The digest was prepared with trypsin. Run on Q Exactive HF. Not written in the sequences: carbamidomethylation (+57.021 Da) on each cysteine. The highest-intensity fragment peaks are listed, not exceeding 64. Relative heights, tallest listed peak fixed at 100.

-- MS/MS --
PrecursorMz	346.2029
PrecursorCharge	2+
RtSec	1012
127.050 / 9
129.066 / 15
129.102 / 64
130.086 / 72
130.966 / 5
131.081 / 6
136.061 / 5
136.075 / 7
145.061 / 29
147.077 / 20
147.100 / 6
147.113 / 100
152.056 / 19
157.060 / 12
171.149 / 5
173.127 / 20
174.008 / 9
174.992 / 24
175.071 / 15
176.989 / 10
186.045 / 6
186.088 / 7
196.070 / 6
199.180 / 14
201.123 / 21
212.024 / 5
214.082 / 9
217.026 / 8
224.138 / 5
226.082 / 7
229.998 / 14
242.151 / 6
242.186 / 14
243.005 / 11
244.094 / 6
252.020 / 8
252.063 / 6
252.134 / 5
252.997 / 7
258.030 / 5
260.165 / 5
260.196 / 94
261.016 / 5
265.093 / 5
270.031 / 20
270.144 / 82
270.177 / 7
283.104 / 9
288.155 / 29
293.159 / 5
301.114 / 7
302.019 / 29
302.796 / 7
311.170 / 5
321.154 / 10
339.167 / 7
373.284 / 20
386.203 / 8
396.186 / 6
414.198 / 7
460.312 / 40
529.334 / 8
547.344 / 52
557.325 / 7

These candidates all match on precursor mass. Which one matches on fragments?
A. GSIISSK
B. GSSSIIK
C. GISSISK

B
Match counts for b and y ions: 3 for A, 6 for B and 1 for C.

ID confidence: confident, 98%
Fragment annotation:
147.113,y1+
260.196,y2+
270.144,int SSI-H2O
130.086,y1-NH3+
129.102,y1-H2O+
547.344,y5+
460.312,y4+
288.155,int SSI
145.061,b2+
201.123,int SI
173.127,int SI-CO
147.077,int SS-CO
373.284,y3+
175.071,int SS
242.186,y2-H2O+
157.060,int SS-H2O
127.050,b2-H2O+
214.082,b3-H2O+
529.334,y5-H2O+
301.114,b4-H2O+
414.198,b5-H2O+